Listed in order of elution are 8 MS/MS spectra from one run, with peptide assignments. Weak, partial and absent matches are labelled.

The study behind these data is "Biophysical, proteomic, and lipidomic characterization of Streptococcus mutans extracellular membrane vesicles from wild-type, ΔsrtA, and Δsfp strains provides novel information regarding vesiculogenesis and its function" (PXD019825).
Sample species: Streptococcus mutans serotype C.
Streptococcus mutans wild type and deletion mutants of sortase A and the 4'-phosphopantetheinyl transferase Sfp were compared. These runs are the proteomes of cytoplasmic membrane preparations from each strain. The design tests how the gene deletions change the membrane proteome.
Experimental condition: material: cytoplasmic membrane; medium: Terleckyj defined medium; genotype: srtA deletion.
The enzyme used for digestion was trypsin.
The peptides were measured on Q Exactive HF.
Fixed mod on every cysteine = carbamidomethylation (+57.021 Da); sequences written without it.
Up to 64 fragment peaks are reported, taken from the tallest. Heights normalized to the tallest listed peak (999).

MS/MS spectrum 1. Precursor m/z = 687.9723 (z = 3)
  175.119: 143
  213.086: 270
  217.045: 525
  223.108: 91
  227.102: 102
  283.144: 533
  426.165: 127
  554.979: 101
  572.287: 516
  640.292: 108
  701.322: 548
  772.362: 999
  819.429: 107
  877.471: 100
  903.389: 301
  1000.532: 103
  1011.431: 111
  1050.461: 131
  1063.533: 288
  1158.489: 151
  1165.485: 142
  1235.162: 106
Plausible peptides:
1. DEKPNQSPDFMAEYYAR via the M+1 peak 90%
Matched intensity: 61%
Bonds covered: 7 of 16
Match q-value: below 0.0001
Protein: Signal recognition particle receptor FtsY (ftsY, Q8CWX8)
Residues: 124-140
Protein's organism: Streptococcus mutans
Peak annotations: y1 (175.119), internal PD (213.086), b4-NH3++ (227.102), y4 (572.287), y5 (701.322), y6 (772.362), y7 (903.389), b9 (1011.431), y8 (1050.461), b10 (1158.489), y9 (1165.485)

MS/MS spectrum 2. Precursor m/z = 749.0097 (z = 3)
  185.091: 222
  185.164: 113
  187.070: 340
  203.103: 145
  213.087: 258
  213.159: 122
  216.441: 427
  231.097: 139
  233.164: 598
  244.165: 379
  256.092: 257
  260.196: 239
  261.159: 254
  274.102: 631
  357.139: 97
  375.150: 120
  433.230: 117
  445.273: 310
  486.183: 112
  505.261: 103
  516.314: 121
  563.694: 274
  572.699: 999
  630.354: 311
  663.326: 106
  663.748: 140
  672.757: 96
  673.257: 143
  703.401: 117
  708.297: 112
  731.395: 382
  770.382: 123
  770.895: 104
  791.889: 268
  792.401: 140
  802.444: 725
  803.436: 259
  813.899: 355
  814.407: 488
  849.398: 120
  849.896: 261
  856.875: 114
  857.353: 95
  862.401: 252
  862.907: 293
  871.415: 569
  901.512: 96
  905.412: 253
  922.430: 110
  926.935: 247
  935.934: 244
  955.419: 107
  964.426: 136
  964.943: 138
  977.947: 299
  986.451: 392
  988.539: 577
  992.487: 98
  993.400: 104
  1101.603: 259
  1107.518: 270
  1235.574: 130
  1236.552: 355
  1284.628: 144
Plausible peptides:
1. SGETEDSTIADISVATNAGQIK with a calcium ion in place of two protons (+37.947 Da); the site is not settled 90%
Protein: Enolase (eno, Q8DTS9)
Residues: 371-392
Protein's organism: Streptococcus mutans
Peak annotations: internal GE (187.070), internal ET-CO (203.103), internal ET-H2O (213.087), internal ET (231.097), b3-H2O (256.092), y2 (260.196), b3 (274.102), b4-H2O (357.139), b4 (375.150), y4 (445.273), b5-H2O (486.183), y5 (516.314), y6 (630.354), y13++ (663.326), y7 (731.395), y15++ (770.382), y8 (802.444), y16++ (813.899), y16++ isotope (814.407), y17-H2O++ (862.401), y17-NH3++ (862.907), y17++ (871.415), y9 (901.512), y18-H2O++ (926.935), y18++ (935.934), y19-NH3++ (977.947), y19++ (986.451), y10 (988.539)

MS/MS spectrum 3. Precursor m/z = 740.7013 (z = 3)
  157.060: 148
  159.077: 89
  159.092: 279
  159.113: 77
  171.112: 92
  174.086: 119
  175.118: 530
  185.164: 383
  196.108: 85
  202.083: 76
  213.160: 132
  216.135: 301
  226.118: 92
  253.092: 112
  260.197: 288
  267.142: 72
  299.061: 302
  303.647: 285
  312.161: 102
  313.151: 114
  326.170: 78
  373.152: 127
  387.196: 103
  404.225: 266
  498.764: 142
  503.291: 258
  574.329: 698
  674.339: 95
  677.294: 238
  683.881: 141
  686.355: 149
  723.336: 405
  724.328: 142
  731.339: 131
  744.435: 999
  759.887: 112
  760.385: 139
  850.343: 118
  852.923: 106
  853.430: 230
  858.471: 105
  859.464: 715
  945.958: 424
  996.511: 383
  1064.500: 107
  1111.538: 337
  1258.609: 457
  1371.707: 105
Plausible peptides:
1. NSKGEWFLFDHN(+0.98)GIAVTGAR 99%
Precursor error: +2.7 ppm
Matched intensity: 67%
Bonds covered: 15 of 19
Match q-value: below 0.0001
Peak annotations: internal TG (159.077), immonium W (159.092), internal GI (171.112), a2 (174.086), y1 (175.118), b2 (202.083), internal SK (216.135), internal DH (253.092), b3-H2O (312.161), b3-NH3 (313.151), internal GEW (373.152), b4 (387.196), y4 (404.225), y10++ (498.764), y5 (503.291), y6 (574.329), y13++ (686.355), y8 (744.435), y14++ (759.887), y14++ isotope (760.385), y15++ (852.923), y9 (859.464), y17++ (945.958), y10 (996.511), y11 (1111.538), y12 (1258.609), y13 (1371.707)

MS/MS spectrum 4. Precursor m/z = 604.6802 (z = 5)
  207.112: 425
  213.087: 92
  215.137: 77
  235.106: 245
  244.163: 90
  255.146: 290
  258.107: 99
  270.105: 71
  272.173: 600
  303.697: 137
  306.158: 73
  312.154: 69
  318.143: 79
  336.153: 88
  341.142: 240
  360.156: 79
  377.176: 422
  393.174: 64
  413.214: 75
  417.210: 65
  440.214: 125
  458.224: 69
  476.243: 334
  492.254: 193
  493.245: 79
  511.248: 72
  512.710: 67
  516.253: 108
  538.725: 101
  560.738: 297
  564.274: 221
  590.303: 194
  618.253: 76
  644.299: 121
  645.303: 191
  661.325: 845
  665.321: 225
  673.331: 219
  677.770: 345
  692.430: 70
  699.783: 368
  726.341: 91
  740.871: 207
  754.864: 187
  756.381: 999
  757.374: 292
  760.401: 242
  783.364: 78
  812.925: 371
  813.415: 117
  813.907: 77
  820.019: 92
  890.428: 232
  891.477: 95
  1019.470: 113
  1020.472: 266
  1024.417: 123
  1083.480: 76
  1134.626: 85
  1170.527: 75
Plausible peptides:
1. YATVKPIRDEDGYIYDYETVGNFPR with a calcium ion in place of two protons (+37.947 Da); the site is not settled 40%
Peak annotations: a2 (207.112), b2 (235.106), y2-NH3 (255.146), y2 (272.173), b3-H2O (318.143), b3 (336.153), b4-H2O (417.210), internal YIY (440.214), y4-NH3 (516.253), y9++ (560.738), y5 (590.303), y10++ (618.253), b12++ (673.331), y11++ (699.783), internal PIRDED (726.341), b13++ (754.864)

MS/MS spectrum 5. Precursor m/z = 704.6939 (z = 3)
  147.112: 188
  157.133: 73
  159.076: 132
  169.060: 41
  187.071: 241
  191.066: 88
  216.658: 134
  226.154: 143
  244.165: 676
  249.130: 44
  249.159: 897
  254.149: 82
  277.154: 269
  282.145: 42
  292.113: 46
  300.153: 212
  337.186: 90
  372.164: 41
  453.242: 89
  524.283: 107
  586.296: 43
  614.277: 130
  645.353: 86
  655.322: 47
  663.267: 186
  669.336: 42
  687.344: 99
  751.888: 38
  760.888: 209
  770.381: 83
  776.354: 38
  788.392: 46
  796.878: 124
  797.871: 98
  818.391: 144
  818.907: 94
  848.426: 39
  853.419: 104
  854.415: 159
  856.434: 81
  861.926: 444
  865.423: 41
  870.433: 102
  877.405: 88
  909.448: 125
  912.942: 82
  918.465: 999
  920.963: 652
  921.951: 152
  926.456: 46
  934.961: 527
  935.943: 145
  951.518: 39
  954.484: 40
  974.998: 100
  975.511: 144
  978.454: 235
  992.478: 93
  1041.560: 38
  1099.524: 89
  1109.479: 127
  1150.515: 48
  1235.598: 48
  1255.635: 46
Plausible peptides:
1. YILSDASWIAVRPSGTEPK + a sodium ion in place of a proton (+21.982 Da) (site open) 40%
Peak annotations: y1 (147.112), internal AS (159.076), y2-H2O (226.154), y2 (244.165), a2 (249.159), b2 (277.154), b5 (614.277), y16-NH3++ (853.419), y16++ (861.926), b16++ (870.433), y17-H2O++ (909.448), y17++ (918.465), b17-NH3++ (926.456), b17++ (934.961), y18++ (974.998), y10 (1041.560)

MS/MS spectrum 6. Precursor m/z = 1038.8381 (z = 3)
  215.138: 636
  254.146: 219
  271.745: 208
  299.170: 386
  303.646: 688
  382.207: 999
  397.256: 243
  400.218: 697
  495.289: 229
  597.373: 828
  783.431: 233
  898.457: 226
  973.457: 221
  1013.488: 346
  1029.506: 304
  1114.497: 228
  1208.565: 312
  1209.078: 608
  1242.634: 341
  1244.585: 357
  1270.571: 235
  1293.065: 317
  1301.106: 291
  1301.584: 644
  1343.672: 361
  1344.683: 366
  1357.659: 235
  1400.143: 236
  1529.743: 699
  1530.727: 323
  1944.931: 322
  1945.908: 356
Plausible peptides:
1. GQITINAGDDAINATEWTTKDDADLSHLK via the M+1 peak 95%
Matched intensity: 63%
Bonds covered: 14 of 28
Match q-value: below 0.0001
Protein: Carbohydrate-binding domain-containing protein (IGS65_007965, A0AAX1K1I4)
Residues: 397-425
Protein's organism: Streptococcus mutans
Peak annotations: internal IT (215.138), b3 (299.170), b4-H2O (382.207), y3 (397.256), b4 (400.218), b5-H2O (495.289), y5 (597.373), y7 (783.431), y8 (898.457), y9 (1013.488), y18++ (1029.506), y22++ (1208.565), y11 (1242.634), y24++ (1301.106), y12 (1343.672), y12 isotope (1344.683), y25++ (1357.659), y13 (1529.743), y17 (1944.931)

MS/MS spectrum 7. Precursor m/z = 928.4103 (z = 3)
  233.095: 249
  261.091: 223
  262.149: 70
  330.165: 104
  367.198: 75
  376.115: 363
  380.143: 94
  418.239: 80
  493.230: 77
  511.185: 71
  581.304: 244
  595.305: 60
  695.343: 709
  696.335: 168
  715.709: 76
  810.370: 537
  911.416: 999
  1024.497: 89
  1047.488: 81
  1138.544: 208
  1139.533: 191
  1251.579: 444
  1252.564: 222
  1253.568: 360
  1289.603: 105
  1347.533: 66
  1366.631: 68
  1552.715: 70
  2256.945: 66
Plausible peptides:
1. MEDYTGQDYKDAIDNLTN(+0.98)NYGVSR 70%
2. MEDYTGQDYKDAIDNLTNN(+0.98)YGVSR 25%
Too few site-determining ions to place the modification firmly.
Protein: Serine/threonine-protein kinase StkP (pknB, A0AAX1K050)
Residues: 439-462
Protein's organism: Streptococcus mutans
Peak annotations, taking the likeliest candidate: a2 (233.095), b2 (261.091), y2 (262.149), internal LTN(+0.98) (330.165), b3 (376.115), internal DYT (380.143), y4 (418.239), y5 (581.304), y6 (695.343), y7 (810.370), y8 (911.416), y9 (1024.497), y10 (1138.544), y11 (1253.568), y14 (1552.715)

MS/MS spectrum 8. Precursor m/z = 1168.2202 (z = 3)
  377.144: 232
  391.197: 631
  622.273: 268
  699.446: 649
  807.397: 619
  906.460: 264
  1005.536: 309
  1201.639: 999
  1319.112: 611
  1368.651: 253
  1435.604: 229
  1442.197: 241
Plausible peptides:
1. NLYNDFVTCMN(+0.98)TDERQDIAPVVVSACQTLK 65%
2. NLYNDFVTCMNTDERQ(+0.98)DIAPVVVSACQTLK 20%
3. NLYNDFVTCMNTDERQDIAPVVVSACQTLK via the M+1 peak 5%
The 1 Da shift has two readings: isotope or deamidation.
Protein: DUF1836 domain-containing protein (IGS65_003490, A0AAX1K5D8)
Residues: 100-129
Protein's organism: Streptococcus mutans
Peak annotations, taking the likeliest candidate: internal NDF (377.144), b3 (391.197), y7 (807.397), y8 (906.460), y9 (1005.536), y11 (1201.639), y23++ (1319.112), y24++ (1368.651), y25++ (1442.197)